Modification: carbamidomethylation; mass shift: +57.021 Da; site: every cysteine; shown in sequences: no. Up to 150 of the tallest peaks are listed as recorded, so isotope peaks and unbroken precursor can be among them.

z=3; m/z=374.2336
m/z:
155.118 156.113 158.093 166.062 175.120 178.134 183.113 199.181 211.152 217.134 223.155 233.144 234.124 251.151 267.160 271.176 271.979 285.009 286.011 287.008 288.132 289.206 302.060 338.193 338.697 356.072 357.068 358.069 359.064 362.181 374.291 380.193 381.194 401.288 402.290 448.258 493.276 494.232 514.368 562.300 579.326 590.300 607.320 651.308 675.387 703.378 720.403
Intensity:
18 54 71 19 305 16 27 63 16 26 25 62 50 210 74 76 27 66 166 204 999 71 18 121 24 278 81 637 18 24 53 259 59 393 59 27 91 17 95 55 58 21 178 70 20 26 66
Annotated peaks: y(1) +R = 175.12; y(3) +LL = 401.29; y(4) +L = 514.37; b(2) +LH = 251.15; b(3) +E = 380.19; b(4) +L = 493.28; b(5) +N = 607.32; b(6) +L = 720.40; y(1)-NH3 = 158.09; y(2)-NH3 = 271.18; b(2)-H2O = 233.14; b(3)-H2O = 362.18; b(5)-NH3 = 590.30; b(6)-NH3 = 703.38; a(2) = 223.16; a(5) = 579.33; b(3) isotope = 381.19; y(3) isotope = 402.29
Putative IDs:
* LHELNLLLR, 0.99
Error: +2.3 ppm
Bond coverage: 6 of 8
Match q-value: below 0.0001
Source protein: Cyclic beta 1-2 glucan synthetase (BruAb1_0108, Q57FR0)
Position in protein: 602-610
Protein's organism: Brucella abortus
Neutral mass: 1119.679 Da
Order not fixed by the main ion series: L1-H2

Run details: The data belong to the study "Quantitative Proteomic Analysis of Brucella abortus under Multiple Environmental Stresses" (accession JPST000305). Organism of origin: Brucella abortus. Conditions of this sample: strain: 104-M; material: cells. Peptides were generated by digestion with trypsin. Spectrometer: Q Exactive.